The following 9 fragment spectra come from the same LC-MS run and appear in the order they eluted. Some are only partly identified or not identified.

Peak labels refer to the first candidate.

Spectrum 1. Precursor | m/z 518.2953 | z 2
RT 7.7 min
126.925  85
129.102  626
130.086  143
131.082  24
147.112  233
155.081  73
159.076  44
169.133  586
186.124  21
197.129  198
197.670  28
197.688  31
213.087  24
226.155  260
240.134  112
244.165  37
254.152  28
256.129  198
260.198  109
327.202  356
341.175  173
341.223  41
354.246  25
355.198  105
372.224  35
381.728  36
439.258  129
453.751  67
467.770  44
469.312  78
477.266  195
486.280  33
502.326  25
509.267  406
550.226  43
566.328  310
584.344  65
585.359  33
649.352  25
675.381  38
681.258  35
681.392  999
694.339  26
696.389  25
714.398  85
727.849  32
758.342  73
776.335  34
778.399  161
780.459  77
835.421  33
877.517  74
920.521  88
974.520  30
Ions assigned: 147.11 y1; 244.17 y2; 681.39 y7; 226.16 b2; 355.20 b3; 129.10 y1-H2O; 130.09 y1-NH3; 509.27 b5-H2O; 327.20 a3
What it could be:
1. KPEATPAPPK	speculative

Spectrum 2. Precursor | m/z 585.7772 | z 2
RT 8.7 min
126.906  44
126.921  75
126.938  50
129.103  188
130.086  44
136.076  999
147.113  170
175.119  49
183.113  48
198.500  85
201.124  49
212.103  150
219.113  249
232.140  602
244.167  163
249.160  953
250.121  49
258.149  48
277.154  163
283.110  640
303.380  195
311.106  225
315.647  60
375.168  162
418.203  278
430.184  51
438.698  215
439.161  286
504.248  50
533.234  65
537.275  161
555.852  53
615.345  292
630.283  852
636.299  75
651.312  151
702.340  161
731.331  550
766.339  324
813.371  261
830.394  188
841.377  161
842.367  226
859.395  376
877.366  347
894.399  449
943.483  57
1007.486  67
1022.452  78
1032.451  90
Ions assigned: 147.11 y1; 537.28 y5; 651.31 y6; 766.34 y7; 894.40 y8; 1007.49 y9; 504.25 y9(2+); 277.15 b2; 129.10 y1-H2O; 130.09 y1-NH3; 702.34 y7-CH4SO; 877.37 y8-NH3; 438.70 y8-H2O(2+); 943.48 y9-CH4SO; 249.16 a2; 136.08 Imm-Y
What it could be:
1. YLQDNGSM[Oxidation]VK	good
Modified residues: oxidation on M8
Molecular formula: C49H79N13O18S
Calculated mass: 1169.5387 Da
Explained intensity: 40%

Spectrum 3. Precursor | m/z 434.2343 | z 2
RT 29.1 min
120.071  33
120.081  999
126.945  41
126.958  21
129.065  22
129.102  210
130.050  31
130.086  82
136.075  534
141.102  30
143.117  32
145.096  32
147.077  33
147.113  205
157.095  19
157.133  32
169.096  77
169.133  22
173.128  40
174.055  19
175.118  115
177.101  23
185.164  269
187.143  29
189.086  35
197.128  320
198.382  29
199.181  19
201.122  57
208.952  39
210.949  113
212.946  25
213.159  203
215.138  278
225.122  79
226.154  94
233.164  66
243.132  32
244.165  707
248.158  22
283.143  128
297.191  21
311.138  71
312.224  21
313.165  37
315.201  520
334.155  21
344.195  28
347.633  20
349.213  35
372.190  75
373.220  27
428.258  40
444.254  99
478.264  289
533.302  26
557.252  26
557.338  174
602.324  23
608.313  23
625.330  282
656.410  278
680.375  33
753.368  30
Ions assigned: 147.11 y1; 244.17 y2; 315.20 y3; 478.26 y4; 625.33 y5; 313.17 y5(2+); 243.13 b2; 129.10 y1-H2O; 130.09 y1-NH3; 226.15 y2-H2O; 297.19 y3-H2O; 608.31 y5-NH3; 225.12 b2-H2O; 372.19 b3-H2O; 215.14 a2; 141.10 internal AP-CO; 169.10 internal AP; 283.14 internal FY-CO; 311.14 internal FY; 120.08 Imm-F; 136.08 Imm-Y
What it could be:
1. ELFYAPK	good
Modified residues: none
Molecular formula: C43H62N8O11
Calculated mass: 866.4538 Da
Explained intensity: 65%

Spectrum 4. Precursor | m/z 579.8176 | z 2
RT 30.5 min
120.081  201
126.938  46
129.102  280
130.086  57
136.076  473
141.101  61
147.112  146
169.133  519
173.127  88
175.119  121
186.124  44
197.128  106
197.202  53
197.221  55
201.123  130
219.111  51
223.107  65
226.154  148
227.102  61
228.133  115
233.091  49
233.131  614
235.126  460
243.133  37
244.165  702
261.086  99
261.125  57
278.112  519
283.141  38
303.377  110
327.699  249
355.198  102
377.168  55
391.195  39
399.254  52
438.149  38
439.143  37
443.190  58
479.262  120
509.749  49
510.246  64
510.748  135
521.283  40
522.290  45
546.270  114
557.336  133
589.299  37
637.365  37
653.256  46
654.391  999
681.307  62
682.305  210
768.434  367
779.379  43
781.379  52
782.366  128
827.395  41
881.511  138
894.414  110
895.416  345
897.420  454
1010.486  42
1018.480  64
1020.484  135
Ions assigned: 175.12 y1; 557.34 y5; 654.39 y6; 327.70 y6(2+); 768.43 y7; 881.51 y8; 278.11 b2; 391.20 b3; 637.37 y6-NH3; 261.09 b2-NH3; 136.08 Imm-Y
What it could be:
1. YNLNPPITAR	good
Modified residues: none
Molecular formula: C52H83N15O15
Calculated mass: 1157.6193 Da
Explained intensity: 31%

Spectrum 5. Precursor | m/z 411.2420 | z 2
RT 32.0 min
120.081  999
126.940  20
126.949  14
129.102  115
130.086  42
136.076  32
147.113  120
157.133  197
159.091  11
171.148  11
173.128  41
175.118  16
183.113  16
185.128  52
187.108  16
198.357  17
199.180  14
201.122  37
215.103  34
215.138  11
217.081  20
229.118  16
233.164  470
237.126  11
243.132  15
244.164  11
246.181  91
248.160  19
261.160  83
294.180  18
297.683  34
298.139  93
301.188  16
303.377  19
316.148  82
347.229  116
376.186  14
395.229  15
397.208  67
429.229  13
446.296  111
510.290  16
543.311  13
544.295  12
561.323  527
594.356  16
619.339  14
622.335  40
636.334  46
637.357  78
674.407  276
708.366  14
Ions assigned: 147.11 y1; 246.18 y2; 347.23 y3; 446.30 y4; 561.32 y5; 674.41 y6; 261.16 b2; 376.19 b3; 129.10 y1-H2O; 130.09 y1-NH3; 215.14 y4-NH3(2+); 543.31 y5-H2O; 544.30 y5-NH3; 233.16 a2; 173.13 internal VT-CO; 183.11 internal VT-H2O; 187.11 internal DV-CO; 201.12 internal VT; 215.10 internal DV; 229.12 internal LD; 298.14 internal DVT-H2O; 316.15 internal DVT; 120.08 Imm-F
What it could be:
1. FLDVTVK	good
Modified residues: none
Molecular formula: C39H64N8O11
Calculated mass: 820.4695 Da
Explained intensity: 79%

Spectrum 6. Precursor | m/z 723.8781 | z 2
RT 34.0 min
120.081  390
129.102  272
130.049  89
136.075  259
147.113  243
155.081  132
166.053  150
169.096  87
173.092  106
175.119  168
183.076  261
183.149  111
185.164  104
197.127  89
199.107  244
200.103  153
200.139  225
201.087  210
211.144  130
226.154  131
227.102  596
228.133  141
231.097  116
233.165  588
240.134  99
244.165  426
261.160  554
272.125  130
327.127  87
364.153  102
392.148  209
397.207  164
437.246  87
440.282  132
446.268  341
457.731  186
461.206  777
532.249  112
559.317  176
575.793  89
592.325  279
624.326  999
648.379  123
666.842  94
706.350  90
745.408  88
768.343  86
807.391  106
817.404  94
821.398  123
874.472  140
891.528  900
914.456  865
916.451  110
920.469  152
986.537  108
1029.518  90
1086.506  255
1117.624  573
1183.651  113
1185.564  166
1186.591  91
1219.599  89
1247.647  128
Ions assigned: 147.11 y1; 244.17 y2; 440.28 y4; 891.53 y9; 446.27 y9(2+); 1117.62 y11; 559.32 y11(2+); 201.09 b2; 129.10 y1-H2O; 226.15 y2-H2O; 183.08 b2-H2O; 1086.51 b11-H2O; 173.09 a2
What it could be:
1. EAEPEPSGPLPVPK	good
Modified residues: none
Molecular formula: C65H103N15O22
Calculated mass: 1445.7402 Da
Explained intensity: 28%
From protein: WASH complex subunit FAM21 (Fam21, A0A2B4SXV3)

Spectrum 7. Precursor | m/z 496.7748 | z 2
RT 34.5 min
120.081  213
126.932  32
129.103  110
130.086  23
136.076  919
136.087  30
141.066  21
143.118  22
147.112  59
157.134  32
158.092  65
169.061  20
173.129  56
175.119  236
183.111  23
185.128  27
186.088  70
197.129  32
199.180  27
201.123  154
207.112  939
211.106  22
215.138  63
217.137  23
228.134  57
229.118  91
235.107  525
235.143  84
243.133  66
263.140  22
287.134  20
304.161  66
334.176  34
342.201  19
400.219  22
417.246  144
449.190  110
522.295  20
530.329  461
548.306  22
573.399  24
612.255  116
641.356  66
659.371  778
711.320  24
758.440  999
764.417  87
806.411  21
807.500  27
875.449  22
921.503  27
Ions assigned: 175.12 y1; 304.16 y2; 417.25 y3; 530.33 y4; 659.37 y5; 758.44 y6; 921.50 y7; 235.11 b2; 334.18 b3; 158.09 y1-NH3; 287.13 y2-NH3; 400.22 y3-NH3; 641.36 y5-H2O; 207.11 a2; 201.12 internal VE-CO; 211.11 internal VE-H2O; 215.14 internal EL-CO; 229.12 internal VE; 235.14 internal YV-CO; 243.13 internal EL; 263.14 internal YV; 342.20 internal VEL; 136.08 Imm-Y
What it could be:
1. AYVELLER	firm
Modified residues: none
Molecular formula: C45H73N11O14
Calculated mass: 991.5338 Da
Explained intensity: 81%
From protein: Pericentriolar material 1 protein (Pcm1, A0A2B4RBC0)

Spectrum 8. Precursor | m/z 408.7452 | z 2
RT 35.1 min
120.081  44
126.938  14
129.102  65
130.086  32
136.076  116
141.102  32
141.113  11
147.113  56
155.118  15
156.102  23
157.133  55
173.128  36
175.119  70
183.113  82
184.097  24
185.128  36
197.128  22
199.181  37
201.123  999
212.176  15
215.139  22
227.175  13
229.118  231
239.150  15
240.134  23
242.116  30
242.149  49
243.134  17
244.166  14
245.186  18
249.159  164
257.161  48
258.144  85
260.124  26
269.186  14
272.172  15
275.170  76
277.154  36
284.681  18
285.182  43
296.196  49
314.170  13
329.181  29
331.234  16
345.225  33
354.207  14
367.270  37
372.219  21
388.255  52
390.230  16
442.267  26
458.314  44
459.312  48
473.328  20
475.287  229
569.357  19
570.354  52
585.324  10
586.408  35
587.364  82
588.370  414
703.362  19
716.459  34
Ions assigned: 147.11 y1; 275.17 y2; 388.26 y3; 475.29 y4; 588.37 y5; 229.12 b2; 129.10 y1-H2O; 130.09 y1-NH3; 257.16 y2-H2O; 258.14 y2-NH3; 570.35 y5-H2O; 201.12 a2; 199.18 internal LL-CO; 227.18 internal LL; 242.15 internal LQ; 329.18 internal SLQ; 442.27 internal LSLQ
What it could be:
1. DLLSLQK	fair

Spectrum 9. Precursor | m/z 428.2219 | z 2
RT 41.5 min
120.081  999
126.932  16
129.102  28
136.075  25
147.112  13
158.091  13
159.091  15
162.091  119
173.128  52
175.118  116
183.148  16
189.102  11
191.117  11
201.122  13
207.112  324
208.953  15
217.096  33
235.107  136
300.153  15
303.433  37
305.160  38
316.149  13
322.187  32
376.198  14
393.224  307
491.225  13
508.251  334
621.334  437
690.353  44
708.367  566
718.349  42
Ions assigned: 175.12 y1; 322.19 y2; 393.22 y3; 621.33 y5; 708.37 y6; 235.11 b2; 158.09 y1-NH3; 305.16 y2-NH3; 376.20 y3-NH3; 690.35 y6-H2O; 217.10 b2-H2O; 207.11 a2; 300.15 internal DLA; 316.15 internal SDL; 120.08 Imm-F
What it could be:
1. FSDLAFR	tentative
2. FSLDAFR	speculative

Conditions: Digestion: trypsin. Tandem mass spectra were obtained by HCD.